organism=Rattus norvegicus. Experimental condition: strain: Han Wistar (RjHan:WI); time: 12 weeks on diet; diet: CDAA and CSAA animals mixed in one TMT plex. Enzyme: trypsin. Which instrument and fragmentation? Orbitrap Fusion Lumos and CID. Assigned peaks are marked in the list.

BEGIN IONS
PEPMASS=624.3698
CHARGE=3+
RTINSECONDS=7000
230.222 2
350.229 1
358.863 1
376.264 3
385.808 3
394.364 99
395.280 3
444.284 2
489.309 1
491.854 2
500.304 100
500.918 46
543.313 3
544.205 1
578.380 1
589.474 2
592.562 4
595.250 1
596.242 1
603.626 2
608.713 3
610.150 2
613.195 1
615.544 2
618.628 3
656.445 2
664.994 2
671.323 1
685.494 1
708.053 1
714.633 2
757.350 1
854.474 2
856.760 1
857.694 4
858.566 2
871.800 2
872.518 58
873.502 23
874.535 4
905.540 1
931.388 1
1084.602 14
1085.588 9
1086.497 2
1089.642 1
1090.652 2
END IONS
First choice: no reliable match
Neutral mass: 1870.088 Da